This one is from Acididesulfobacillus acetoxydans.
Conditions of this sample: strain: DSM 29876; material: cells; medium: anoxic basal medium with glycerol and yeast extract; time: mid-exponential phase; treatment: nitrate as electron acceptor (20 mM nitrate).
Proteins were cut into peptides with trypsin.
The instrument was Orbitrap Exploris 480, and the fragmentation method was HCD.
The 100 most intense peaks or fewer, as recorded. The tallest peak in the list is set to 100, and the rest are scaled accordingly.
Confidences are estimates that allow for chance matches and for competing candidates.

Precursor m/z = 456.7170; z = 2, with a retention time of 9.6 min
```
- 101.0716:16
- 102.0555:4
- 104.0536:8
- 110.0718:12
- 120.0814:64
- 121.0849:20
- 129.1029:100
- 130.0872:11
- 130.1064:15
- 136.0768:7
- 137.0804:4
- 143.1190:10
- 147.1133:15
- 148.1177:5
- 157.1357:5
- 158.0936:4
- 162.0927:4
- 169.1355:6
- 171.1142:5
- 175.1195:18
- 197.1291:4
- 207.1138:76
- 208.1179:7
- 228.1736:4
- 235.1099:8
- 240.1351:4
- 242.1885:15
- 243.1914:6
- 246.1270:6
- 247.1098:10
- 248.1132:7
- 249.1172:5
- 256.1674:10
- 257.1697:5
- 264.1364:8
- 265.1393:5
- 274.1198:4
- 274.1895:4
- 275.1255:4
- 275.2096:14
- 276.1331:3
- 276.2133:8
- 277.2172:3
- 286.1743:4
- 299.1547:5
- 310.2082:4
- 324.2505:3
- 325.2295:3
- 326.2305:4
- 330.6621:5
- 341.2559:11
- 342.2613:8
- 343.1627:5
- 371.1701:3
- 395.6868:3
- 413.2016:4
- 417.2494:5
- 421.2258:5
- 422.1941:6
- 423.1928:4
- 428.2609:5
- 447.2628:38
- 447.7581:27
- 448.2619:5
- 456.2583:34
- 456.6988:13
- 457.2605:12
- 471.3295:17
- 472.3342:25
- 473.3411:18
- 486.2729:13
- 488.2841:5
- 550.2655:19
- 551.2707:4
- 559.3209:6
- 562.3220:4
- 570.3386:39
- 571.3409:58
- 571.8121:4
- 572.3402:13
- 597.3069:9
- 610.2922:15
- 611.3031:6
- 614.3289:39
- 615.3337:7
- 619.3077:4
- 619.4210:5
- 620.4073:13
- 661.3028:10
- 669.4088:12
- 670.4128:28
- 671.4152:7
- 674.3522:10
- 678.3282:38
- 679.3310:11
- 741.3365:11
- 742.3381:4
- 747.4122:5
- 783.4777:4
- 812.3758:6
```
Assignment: SFQEM(+15.99)VR, 99%
Molecular formula: C38H61N11O13S; Mass error: +2.6 ppm; Matched intensity: 29%; Cleavages seen: 6 of 6; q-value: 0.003; Source protein: VWA containing CoxE protein (DEACI_0221, A0A8S0W9V6); Protein's organism: Acididesulfobacillus acetoxydans; Neutral mass: 911.419 Da; Order taken from the database: none
Identified fragments: imm Q = 101.0716; imm E = 102.0555; imm M = 104.0536; imm F = 120.0814; y1-NH3 = 158.0936; y1 = 175.1195; a2 = 207.1138; a2 isotope = 208.1179; b2 = 235.1099; y2 = 274.1895; y5-H2O²⁺ = 330.6621; y6²⁺ = 413.2016; y3 = 421.2258; y4-CH4SO = 486.2729; y4 = 550.2655; y4 isotope = 551.2707; y5-CH4SO = 614.3289; y5-CH4SO isotope = 615.3337; y5-NH3 = 661.3028; y5 = 678.3282; y5 isotope = 679.3310